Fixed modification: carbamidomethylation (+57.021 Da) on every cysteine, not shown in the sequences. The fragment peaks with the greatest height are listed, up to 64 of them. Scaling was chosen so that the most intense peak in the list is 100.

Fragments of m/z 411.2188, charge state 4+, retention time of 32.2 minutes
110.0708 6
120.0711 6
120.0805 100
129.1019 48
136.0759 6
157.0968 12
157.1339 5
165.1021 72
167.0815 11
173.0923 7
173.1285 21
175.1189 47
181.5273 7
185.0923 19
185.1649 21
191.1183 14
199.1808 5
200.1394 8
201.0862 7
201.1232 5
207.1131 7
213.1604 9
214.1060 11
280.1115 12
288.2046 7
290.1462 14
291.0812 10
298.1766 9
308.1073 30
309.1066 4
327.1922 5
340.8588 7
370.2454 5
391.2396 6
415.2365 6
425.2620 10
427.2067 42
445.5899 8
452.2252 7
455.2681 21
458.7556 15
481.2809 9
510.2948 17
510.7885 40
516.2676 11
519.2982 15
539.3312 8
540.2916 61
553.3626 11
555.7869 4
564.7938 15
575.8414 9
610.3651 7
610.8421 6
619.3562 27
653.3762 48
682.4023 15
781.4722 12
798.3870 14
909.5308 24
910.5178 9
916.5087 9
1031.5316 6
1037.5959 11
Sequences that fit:
1. FCPSIQGAKIIHDR (confidence 0.99)
Calculated mass: 1640.8457 Da | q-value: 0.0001 | Source protein: F-box only protein 30 (FBXO30, Q8TB52) | Order not shown by the fragments: F1-C2, G7-A8
Labelled peaks:
mz,ion
110.0708,imm H
120.0805,imm F
157.0968,int PS-CO
167.0815,int PS-H2O
173.1285,int SI-CO
175.1189,y1
185.0923,int PS
200.1394,int AK
201.1232,int SI
214.1060,y3++
280.1115,a2
290.1462,y2
298.1766,int PSI
308.1073,b2
327.1922,y5++
370.2454,int GAKI
391.2396,y6++
427.2067,y3
445.5899,y12+++
455.2681,y8++
510.2948,y9-H2O++
510.7885,y9-NH3++
519.2982,y9++
540.2916,y4
575.8414,y10++
610.8421,y11-NH3++
619.3562,y11++
653.3762,y5
781.4722,y6
909.5308,y8
1037.5959,y9

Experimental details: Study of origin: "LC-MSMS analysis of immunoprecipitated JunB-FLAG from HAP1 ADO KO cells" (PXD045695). Sampled organism(s): Homo sapiens. Sample details: strain: HAP1; material: cells; genotype: ADO knockout, transfected with JUNB-FLAG plasmid; health: chronic myelogenous leukemia derived cell line; treatment: non-targeting control siRNA; dose: 25 nM siRNA; medium: IMDM; extract: JUNB-FLAG immunoprecipitation (Flag-Trap), Arg-C digest. For these measurements the instrument was Orbitrap Eclipse and fragmentation was done by HCD.